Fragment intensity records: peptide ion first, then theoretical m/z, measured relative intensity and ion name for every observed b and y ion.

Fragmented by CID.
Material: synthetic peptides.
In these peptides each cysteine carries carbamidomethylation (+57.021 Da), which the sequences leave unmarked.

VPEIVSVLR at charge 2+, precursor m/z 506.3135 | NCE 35
175.119(7) <y1>
197.128(35) <b2>
287.190(6) <y5++>
288.203(24) <y2>
326.171(44) <b3>
343.732(1) <y6++>
387.271(26) <y3>
408.253(3) <y7++>
439.255(80) <b4>
456.779(1000) <y8++>
474.303(145) <y4>
538.324(34) <b5>
573.372(210) <y5>
625.356(7) <b6>
686.456(136) <y6>
724.424(3) <b7>
815.499(164) <y7>
837.508(3) <b8>
912.551(34) <y8>

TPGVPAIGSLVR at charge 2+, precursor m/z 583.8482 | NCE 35
175.119(2) <y1>
199.108(34) <b2>
256.129(89) <b3>
274.187(2) <y2>
355.198(298) <b4>
358.227(1) <y7++>
387.271(2) <y3>
406.753(81) <y8++>
452.250(2) <b5>
456.287(3) <y9++>
474.303(4) <y4>
484.798(2) <y10++>
523.287(7) <b6>
531.325(38) <y5>
533.324(60) <y11++>
636.372(15) <b7>
644.409(18) <y6>
693.393(2) <b8>
715.446(9) <y7>
780.425(1) <b9>
812.499(1000) <y8>
893.509(2) <b10>
911.567(6) <y9>
968.589(37) <y10>
992.578(5) <b11>
1065.641(1) <y11>

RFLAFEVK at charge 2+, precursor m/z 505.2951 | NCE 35
147.113(29) <y1>
246.181(337) <y2>
304.177(3) <b2>
318.187(5) <b5++>
375.224(9) <y3>
382.708(13) <b6++>
417.261(12) <b3>
432.242(3) <b7++>
488.298(45) <b4>
522.292(9) <y4>
593.329(10) <y5>
635.366(90) <b5>
706.413(9) <y6>
764.409(1000) <b6>
853.482(26) <y7>
863.477(327) <b7>

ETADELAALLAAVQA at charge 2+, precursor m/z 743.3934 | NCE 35
218.114(47) <y2>
231.098(10) <b2>
302.135(19) <b3>
317.182(93) <y3>
388.219(153) <y4>
417.162(49) <b4>
459.256(279) <y5>
546.204(53) <b5>
572.340(1000) <y6>
659.288(384) <b6>
685.424(796) <y7>
730.325(319) <b7>
756.461(248) <y8>
801.362(275) <b8>
827.499(329) <y9>
914.447(994) <b9>
940.583(79) <y10>
1027.531(586) <b10>
1069.625(43) <y11>
1098.568(346) <b11>
1169.605(252) <b12>
1184.652(64) <y12>
1255.689(23) <y13>
1268.673(394) <b13>
1356.737(15) <y14>
1396.732(16) <b14>

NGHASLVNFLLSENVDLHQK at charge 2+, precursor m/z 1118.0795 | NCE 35
380.168(46) <b4>
412.230(71) <y3>
467.200(34) <b5>
525.314(293) <y4>
527.277(25) <b10++>
580.284(90) <b6>
583.819(6) <b11++>
627.336(68) <b12++>
640.341(207) <y5>
679.352(309) <b7>
721.886(15) <y12++>
739.410(89) <y6>
748.878(41) <b14++>
793.395(124) <b8>
798.412(14) <b15++>
853.453(271) <y7>
855.926(53) <b16++>
912.468(56) <b17++>
928.499(33) <y16++>
940.464(292) <b9>
964.018(89) <y17++>
980.997(206) <b18++>
982.495(312) <y8>
1032.547(674) <y18++>
1045.027(412) <b19++>
1053.548(657) <b10>
1061.058(149) <y19++>
1069.527(1000) <y9>
1166.632(646) <b11>
1182.611(661) <y10>
1253.664(140) <b12>
1295.695(452) <y11>
1382.706(251) <b13>
1442.764(303) <y12>
1496.749(76) <b14>
1556.807(940) <y13>
1595.818(309) <b15>
1655.875(534) <y14>
1710.845(513) <b16>
1768.959(155) <y15>
1823.929(228) <b17>
1855.991(331) <y16>
1927.028(211) <y17>
1960.988(122) <b18>

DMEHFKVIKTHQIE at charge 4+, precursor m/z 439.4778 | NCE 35
148.060(96) <y1>
247.075(35) <b2>
252.473(1) <y6+++>
257.092(2) <b4++>
261.145(27) <y2>
296.474(5) <b7+++>
314.158(2) <y5++>
323.191(3) <y8+++>
334.169(2) <b8+++>
365.889(24) <y9+++>
376.117(12) <b3>
376.867(7) <b9+++>
378.206(6) <y6++>
389.203(12) <y3>
394.673(17) <b6++>
414.912(40) <y10+++>
434.748(1) <y7++>
444.208(9) <b7++>
456.236(53) <b11+++>
460.598(84) <y11+++>
484.282(33) <y8++>
498.922(295) <b12+++>
500.750(21) <b8++>
503.612(594) <y12+++>
513.176(24) <b4>
526.262(6) <y4>
536.617(1000) <b13+++>
547.292(94) <y13+++>
548.330(27) <y9++>
615.321(18) <b10++>
621.864(19) <y10++>
627.310(7) <y5>
660.245(7) <b5>
683.850(11) <b11++>
690.393(7) <y11++>
747.880(51) <b12++>
755.405(6) <y6>
788.340(9) <b6>
804.422(1) <b13++>
820.435(4) <y13++>
868.489(2) <y7>
887.408(3) <b7>
967.557(1) <y8>
1000.492(2) <b8>
1095.652(1) <y9>